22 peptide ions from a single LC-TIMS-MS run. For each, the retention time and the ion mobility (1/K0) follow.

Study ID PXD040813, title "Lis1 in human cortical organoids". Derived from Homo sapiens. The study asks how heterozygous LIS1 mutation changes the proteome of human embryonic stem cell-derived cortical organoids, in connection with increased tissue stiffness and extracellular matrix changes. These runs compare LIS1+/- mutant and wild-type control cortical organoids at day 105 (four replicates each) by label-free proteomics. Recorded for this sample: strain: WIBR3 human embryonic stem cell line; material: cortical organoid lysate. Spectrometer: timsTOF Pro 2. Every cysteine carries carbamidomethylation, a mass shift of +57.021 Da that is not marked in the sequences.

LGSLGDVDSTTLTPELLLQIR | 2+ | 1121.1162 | 89.7 min | 1.203
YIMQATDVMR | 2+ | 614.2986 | 42.1 min | 0.904
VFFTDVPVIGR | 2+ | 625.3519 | 66.1 min | 0.877
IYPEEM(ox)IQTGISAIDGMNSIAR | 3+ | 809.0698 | 92.0 min | 0.886
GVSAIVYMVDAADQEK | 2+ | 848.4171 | 65.0 min | 1.091
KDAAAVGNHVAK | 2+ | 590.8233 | 3.5 min | 0.858
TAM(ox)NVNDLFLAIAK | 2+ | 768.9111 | 67.7 min | 0.997
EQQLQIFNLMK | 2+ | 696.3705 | 67.0 min | 0.937
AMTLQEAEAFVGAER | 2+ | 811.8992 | 61.8 min | 1.005
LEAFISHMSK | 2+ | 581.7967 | 29.9 min | 0.869
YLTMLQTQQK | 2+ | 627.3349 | 34.0 min | 0.903
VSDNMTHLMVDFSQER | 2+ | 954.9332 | 54.2 min | 1.083
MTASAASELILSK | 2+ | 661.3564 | 48.7 min | 0.930
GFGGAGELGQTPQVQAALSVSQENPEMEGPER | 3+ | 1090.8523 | 64.2 min | 1.058
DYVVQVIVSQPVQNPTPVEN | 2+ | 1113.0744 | 70.5 min | 1.164
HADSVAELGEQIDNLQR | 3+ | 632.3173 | 51.1 min | 0.929
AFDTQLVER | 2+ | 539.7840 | 34.8 min | 0.837
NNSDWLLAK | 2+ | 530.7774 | 40.5 min | 0.810
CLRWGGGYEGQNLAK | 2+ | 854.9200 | 34.3 min | 1.070
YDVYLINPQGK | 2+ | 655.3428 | 48.5 min | 0.915
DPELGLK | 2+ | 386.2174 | 25.4 min | 0.713
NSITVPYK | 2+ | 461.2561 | 25.3 min | 0.768